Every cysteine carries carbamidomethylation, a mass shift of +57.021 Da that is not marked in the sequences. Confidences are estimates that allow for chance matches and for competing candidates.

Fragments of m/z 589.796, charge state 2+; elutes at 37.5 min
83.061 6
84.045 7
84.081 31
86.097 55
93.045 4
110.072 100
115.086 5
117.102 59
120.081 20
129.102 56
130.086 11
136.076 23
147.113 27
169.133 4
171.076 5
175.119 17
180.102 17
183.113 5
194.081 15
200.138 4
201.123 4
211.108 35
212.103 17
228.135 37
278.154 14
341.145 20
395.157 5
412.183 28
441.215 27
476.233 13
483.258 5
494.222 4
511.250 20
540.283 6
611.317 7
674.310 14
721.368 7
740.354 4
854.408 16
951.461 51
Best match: VQPNEAVYMK
Confidence in the match: very strong
Monoisotopic mass: 1177.5801 Da; Explained intensity: 56%; Bonds covered: 8 of 9; Source protein: Glucose-6-phosphate 1-dehydrogenase (DPMN_018013, A0A9D4NGH1); Organism: Dreissena polymorpha; Observed mass: 1177.577 Da; Order taken from the database: V1-Q2
Assigned peaks: 84.045 immonium E-H2O | 84.081 immonium K-NH3 | 129.102 y1-H2O | 130.086 y1-NH3 | 136.076 immonium Y | 147.113 y1 | 200.138 a2 | 211.108 b2-NH3 | 228.135 b2 | 278.154 y2 | 341.145 internal-PNE | 412.183 internal-PNEA | 441.215 y3 | 476.233 y8^2 | 511.250 internal-PNEAV | 540.283 y4 | 611.317 y5 | 674.310 internal-PNEAVY | 740.354 y6 | 854.408 y7 | 951.461 y8

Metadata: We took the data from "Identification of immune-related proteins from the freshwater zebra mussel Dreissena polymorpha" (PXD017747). The sample under study is from Dreissena polymorpha. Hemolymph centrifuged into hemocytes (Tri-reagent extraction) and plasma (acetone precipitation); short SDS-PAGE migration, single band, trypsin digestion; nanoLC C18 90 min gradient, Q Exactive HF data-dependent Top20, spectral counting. Cleavage enzyme: trypsin. Data were collected on Q Exactive HF.